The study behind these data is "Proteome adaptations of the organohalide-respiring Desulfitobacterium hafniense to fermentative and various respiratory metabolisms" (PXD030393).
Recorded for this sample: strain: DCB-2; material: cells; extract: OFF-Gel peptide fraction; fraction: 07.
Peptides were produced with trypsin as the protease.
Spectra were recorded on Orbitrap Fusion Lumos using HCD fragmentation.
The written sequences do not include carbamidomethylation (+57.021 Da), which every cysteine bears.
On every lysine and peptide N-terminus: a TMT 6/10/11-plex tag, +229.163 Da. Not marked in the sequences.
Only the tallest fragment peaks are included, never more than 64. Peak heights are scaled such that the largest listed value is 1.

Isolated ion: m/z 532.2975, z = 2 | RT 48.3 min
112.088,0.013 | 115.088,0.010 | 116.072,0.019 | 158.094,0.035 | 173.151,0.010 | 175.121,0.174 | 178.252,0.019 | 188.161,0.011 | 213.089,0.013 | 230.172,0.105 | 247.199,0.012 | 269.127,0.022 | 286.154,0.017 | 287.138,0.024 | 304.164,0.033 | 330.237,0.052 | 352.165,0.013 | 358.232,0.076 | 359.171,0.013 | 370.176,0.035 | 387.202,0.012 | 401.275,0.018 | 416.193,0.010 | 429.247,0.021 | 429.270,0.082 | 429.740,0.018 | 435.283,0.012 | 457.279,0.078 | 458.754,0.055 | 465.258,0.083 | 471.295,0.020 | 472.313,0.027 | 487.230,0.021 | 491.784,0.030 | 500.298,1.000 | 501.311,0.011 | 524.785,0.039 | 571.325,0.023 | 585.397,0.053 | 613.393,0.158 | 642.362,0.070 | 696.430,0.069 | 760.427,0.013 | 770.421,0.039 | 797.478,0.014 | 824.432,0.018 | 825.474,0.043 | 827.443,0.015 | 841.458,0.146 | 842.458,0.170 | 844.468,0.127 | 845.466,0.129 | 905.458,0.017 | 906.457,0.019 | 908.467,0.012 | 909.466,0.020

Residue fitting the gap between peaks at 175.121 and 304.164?
The distance between the peaks is 129.043, which fits the residue mass of glutamate (E), 129.043.

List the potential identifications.
  QAALM(+15.99)ER (firm)

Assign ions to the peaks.
imm. R-NH3 112.09 | y1-NH3 158.09 | y1 175.12 | tag ion 230.17 | y2-H2O 286.15 | y2-NH3 287.14 | y2 304.16 | a1 330.24 | b1 358.23 | y3-CH4SO 387.20 | a2 401.28 | b2 429.27 | a3 472.31 | precursor-CH4SO^2 500.30 | y5-CH4SO 571.33 | a4 585.40 | b4 613.39 | y6-CH4SO 642.36 | b5-CH4SO 696.43 | b5 760.43 | b6-CH4SO 825.47

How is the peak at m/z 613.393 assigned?
m/z 613.393 represents b4, namely the first 4 residues (QAAL), charge 1+.